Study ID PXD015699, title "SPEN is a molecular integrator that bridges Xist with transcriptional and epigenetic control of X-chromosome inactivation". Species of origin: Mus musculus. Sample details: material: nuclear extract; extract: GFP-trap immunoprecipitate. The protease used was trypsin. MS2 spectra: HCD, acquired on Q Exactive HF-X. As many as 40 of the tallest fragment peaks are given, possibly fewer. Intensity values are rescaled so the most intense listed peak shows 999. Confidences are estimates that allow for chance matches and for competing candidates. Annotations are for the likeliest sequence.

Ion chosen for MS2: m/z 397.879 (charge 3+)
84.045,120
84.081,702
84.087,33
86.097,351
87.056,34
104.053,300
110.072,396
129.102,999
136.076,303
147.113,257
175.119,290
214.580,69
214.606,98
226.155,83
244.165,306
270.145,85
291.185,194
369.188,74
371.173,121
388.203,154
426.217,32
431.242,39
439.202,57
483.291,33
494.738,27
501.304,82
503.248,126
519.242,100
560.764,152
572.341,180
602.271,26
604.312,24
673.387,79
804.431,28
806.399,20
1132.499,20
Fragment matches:
* 147.113 = y1
* 244.165 = y2
* 501.304 = y4
* 572.341 = y5
* 673.387 = y6
* 804.431 = y7
* 388.203 = b3
* 519.242 = b4
* 129.102 = y1-H2O
* 226.155 = y2-H2O
* 483.291 = y4-H2O
* 371.173 = b3-NH3
* 84.045 = Imm-E-H2O
* 84.081 = Imm-K-NH3
* 104.053 = Imm-M
Ranked matches:
1) KMQMTAEKPK	firm, 99%
PTMs: none; Bonds covered: 6 of 9; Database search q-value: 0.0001; Source protein: Cytoskeleton-associated protein 2 (Ckap2, Q3V1H1); Order taken from the database: K1-Q3, E7-K8